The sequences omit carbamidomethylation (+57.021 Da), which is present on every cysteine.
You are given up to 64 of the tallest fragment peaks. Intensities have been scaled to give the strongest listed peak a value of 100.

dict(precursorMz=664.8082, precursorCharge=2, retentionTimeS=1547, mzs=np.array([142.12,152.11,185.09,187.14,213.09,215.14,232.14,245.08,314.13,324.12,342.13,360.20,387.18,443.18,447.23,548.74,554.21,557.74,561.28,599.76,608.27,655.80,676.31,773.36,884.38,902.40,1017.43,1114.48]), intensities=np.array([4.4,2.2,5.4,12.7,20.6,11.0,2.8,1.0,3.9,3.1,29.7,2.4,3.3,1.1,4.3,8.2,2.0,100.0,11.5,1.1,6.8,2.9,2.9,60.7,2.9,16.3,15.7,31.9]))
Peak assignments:
  185.09 PD-CO internal
  187.14 a2
  213.09 PD internal
  215.14 b2
  232.14 y2
  245.08 DE internal
  314.13 TPD internal
  324.12 PDE-H2O internal
  342.13 PDE internal
  360.20 y3
  387.18 y7++
  443.18 TPDE internal
  447.23 y4
  548.74 y10-H2O++
  554.21 PDEPD internal
  557.74 y10++
  561.28 y5
  599.76 y11-NH3++
  608.27 y11++
  655.80 precursor-H2O++
  676.31 y6
  773.36 y7
  884.38 y8-H2O
  902.40 y8
  1017.43 y9
  1114.48 y10
First choice: LTPDEPDNSQGR
Confidence: 99%
Alternative assignments: none found
Mods: none
Molecular formula: C53H85N17O23
Calculated monoisotopic mass: 1327.6004 Da
Error: +1.1 ppm
Intensity explained: 98%
Protein: NBPF family member NBPF3 (NBPF3, Q9H094)
Taxon: Homo sapiens
Precursor neutral mass: 1327.602 Da
Stretches of unproven order: G11-R12

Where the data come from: The origin of the sample is Homo sapiens. How were the ions fragmented? By HCD.